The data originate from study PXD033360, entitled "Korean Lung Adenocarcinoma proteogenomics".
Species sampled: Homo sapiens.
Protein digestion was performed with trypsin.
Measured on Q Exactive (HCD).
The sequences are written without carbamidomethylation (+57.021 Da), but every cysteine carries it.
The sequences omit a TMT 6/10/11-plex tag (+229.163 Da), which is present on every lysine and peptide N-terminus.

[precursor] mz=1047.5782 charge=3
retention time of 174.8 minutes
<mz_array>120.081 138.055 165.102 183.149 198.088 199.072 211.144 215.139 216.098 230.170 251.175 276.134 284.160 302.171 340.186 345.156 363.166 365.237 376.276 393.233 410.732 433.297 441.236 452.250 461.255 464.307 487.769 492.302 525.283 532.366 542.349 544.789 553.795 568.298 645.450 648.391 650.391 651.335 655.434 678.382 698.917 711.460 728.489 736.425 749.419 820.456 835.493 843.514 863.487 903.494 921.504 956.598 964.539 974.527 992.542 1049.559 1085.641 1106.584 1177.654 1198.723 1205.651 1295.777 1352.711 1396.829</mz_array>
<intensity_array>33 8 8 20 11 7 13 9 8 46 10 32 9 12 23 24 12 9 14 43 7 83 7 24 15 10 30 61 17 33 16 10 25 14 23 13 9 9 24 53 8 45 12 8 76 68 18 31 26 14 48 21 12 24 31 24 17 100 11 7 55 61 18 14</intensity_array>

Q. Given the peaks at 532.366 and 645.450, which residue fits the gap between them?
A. The two peaks differ by 113.084; this matches leucine or isoleucine (L/I), residue mass 113.084.

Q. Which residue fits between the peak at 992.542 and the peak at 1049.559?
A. A residue mass of 57.021, that of glycine (G), matches the observed gap of 57.017.

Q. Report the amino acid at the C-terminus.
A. Lysine (K)

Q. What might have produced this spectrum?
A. YVWAATAGGVFQSITPIEIDM[+15.9949]IVGK
Confidence in the match: 99%

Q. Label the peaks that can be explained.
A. 120.081: F immonium | 183.149: PI-CO internal | 198.088: QS-H2O internal | 211.144: PI internal | 215.139: IT internal | 216.098: QS internal | 230.170: intact tag | 276.134: FQ internal | 284.160: SIT-H2O internal | 302.171: SIT internal | 340.186: PIE internal | 345.156: FQS-H2O internal | 363.166: FQS internal | 365.237: a1 | 376.276: y1 | 393.233: b1 | 433.297: y2 | 441.236: TPIE internal | 464.307: a2 | 492.302: b2 | 532.366: y3 | 568.298: PIEID internal | 645.450: y4 | 650.391: a3 | 678.382: b3 | 728.489: y5-CH4SO | 749.419: b4 | 820.456: b5 | 843.514: y6-CH4SO | 903.494: b6-H2O | 921.504: b6 | 956.598: y7-CH4SO | 974.527: b7-H2O | 992.542: b7 | 1049.559: b8 | 1085.641: y8-CH4SO | 1106.584: b9 | 1177.654: a10 | 1198.723: y9-CH4SO | 1205.651: b10 | 1295.777: y10-CH4SO | 1352.711: b11 | 1396.829: y11-CH4SO

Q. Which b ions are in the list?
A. b1, b2, b3, b4, b5, b6, b7, b8, b9, b10 and b11.